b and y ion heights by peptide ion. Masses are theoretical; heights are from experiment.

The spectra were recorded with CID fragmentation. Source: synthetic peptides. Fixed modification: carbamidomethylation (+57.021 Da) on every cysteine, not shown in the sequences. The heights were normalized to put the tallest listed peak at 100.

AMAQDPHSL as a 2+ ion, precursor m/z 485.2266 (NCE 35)
(203.085, 34) "b2"
(219.134, 2) "y2"
(274.122, 14) "b3"
(356.193, 10) "y3"
(376.163, 4) "b7²⁺"
(384.188, 54) "y7²⁺"
(402.181, 21) "b4"
(419.679, 30) "b8²⁺"
(449.708, 22) "y8²⁺"
(453.246, 88) "y4"
(517.208, 49) "b5"
(568.273, 29) "y5"
(614.260, 1) "b6"
(696.331, 29) "y6"
(751.319, 2) "b7"
(767.368, 100) "y7"

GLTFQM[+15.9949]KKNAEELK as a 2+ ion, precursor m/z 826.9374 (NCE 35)
(589.319, 25) "y5"
(691.361, 50) "y11²⁺"
(697.343, 75) "b12²⁺"
(703.362, 100) "y6"
(741.885, 100) "y12²⁺"
(753.885, 100) "b13²⁺"
(831.457, 25) "y7"
(950.513, 25) "b8"
(959.552, 50) "y8"
(1106.587, 50) "y9"
(1264.635, 50) "b11"
(1393.678, 50) "b12"

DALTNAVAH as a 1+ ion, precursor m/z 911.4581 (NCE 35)
(300.155, 1) "b3"
(326.182, 18) "y3"
(397.219, 11) "y4"
(401.203, 5) "b4"
(511.262, 21) "y5"
(515.246, 2) "b5"
(586.283, 69) "b6"
(612.310, 40) "y6"
(685.352, 75) "b7"
(725.394, 25) "y7"
(756.389, 100) "b8"
(796.431, 81) "y8"

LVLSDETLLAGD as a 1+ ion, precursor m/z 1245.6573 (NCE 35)
(528.303, 3) "b5"
(589.319, 1) "y6"
(758.393, 10) "b7"
(871.477, 40) "b8"
(920.421, 2) "y9"
(984.561, 53) "b9"
(1033.505, 4) "y10"
(1055.598, 100) "b10"
(1112.620, 27) "b11"

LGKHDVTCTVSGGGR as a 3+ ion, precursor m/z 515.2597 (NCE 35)
(173.595, 1) "y4²⁺"
(232.140, 2) "y2"
(289.162, 2) "y3"
(299.208, 1) "b3"
(317.169, 1) "y7²⁺"
(325.685, 3) "b6²⁺"
(346.183, 24) "y4"
(376.208, 6) "b7²⁺"
(397.185, 6) "y8²⁺"
(433.215, 100) "y5"
(436.267, 1) "b4"
(447.709, 10) "y9²⁺"
(456.224, 18) "b8²⁺"
(497.243, 18) "y10²⁺"
(506.748, 31) "b9²⁺"
(532.284, 22) "y6"
(551.294, 3) "b5"
(556.282, 67) "b10²⁺"
(599.798, 20) "b11²⁺"
(623.286, 3) "y12²⁺"
(628.309, 2) "b12²⁺"
(633.331, 16) "y7"
(650.362, 8) "b6"
(685.330, 3) "b14²⁺"
(687.333, 2) "y13²⁺"
(715.844, 3) "y14²⁺"
(751.410, 5) "b7"
(793.362, 5) "y8"
(911.440, 2) "b8"
(1012.488, 1) "b9"

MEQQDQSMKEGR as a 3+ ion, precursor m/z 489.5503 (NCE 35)
(232.140, 6) "y2"
(245.143, 1) "y4²⁺"
(261.090, 25) "b2"
(354.179, 7) "y6²⁺"
(361.183, 4) "y3"
(389.149, 7) "b3"
(418.208, 22) "y7²⁺"
(475.722, 19) "y8²⁺"
(517.208, 2) "b4"
(539.751, 28) "y9²⁺"
(603.780, 100) "y10²⁺"
(618.255, 3) "b10²⁺"
(620.318, 1) "y5"
(632.234, 7) "b5"
(668.302, 90) "y11²⁺"
(707.350, 1) "y6"
(835.409, 2) "y7"

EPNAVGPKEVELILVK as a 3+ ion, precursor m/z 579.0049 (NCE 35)
(246.181, 2) "y2"
(359.265, 3) "y3"
(407.276, 4) "y7²⁺"
(412.183, 2) "b4"
(472.349, 4) "y4"
(511.251, 1) "b5"
(535.845, 1) "y9²⁺"
(584.371, 1) "y10²⁺"
(585.433, 5) "y5"
(612.882, 100) "y11²⁺"
(662.416, 20) "y12²⁺"
(697.935, 4) "y13²⁺"
(714.476, 18) "y6"
(754.956, 5) "y14²⁺"
(813.544, 4) "y7"
(942.587, 2) "y8"

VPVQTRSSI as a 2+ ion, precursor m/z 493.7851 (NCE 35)
(197.128, 8) "b2"
(296.197, 3) "b3"
(395.725, 3) "y7²⁺"
(424.255, 3) "b4"
(428.238, 6) "b8²⁺"
(444.251, 100) "y8²⁺"
(462.267, 3) "y4"
(563.315, 13) "y5"
(681.404, 2) "b6"
(691.373, 22) "y6"
(790.442, 18) "y7"
(887.495, 5) "y8"

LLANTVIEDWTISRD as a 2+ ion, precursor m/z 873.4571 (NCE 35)
(290.146, 3) "y2"
(298.213, 2) "b3"
(377.178, 20) "y3"
(412.255, 4) "b4"
(490.262, 16) "y4"
(513.303, 4) "b5"
(567.775, 4) "y9²⁺"
(591.310, 25) "y5"
(612.372, 15) "b6"
(667.833, 1) "y11²⁺"
(724.854, 3) "y12²⁺"
(725.456, 7) "b7"
(760.373, 12) "y13²⁺"
(777.389, 18) "y6"
(806.938, 26) "b14²⁺"
(816.915, 32) "y14²⁺"
(854.498, 12) "b8"
(892.416, 26) "y7"
(969.525, 9) "b9"
(1021.458, 50) "y8"
(1134.543, 100) "y9"
(1155.604, 7) "b10"
(1233.611, 25) "y10"
(1256.652, 7) "b11"
(1334.659, 11) "y11"
(1369.736, 9) "b12"
(1448.702, 7) "y12"
(1456.768, 2) "b13"
(1519.739, 7) "y13"

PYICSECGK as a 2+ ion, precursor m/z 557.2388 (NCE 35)
(204.134, 3) "y2"
(261.123, 44) "b2"
(290.623, 1) "y5²⁺"
(364.165, 11) "y3"
(374.207, 11) "b3"
(427.181, 4) "y7²⁺"
(493.208, 6) "y4"
(508.712, 7) "y8²⁺"
(534.238, 11) "b4"
(580.240, 20) "y5"
(621.270, 4) "b5"
(740.270, 67) "y6"
(750.313, 5) "b6"
(853.354, 100) "y7"
(910.343, 2) "b7"
(967.365, 2) "b8"
(1016.418, 18) "y8"

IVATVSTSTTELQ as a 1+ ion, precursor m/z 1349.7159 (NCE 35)
(484.313, 3) "b5"
(490.251, 3) "y4"
(571.345, 8) "b6"
(591.298, 3) "y5"
(672.393, 4) "b7"
(678.330, 10) "y6"
(759.425, 6) "b8"
(779.378, 19) "y7"
(860.472, 12) "b9"
(866.410, 60) "y8"
(961.520, 12) "b10"
(965.479, 17) "y9"
(1066.526, 22) "y10"
(1090.563, 47) "b11"
(1137.563, 30) "y11"
(1203.647, 100) "b12"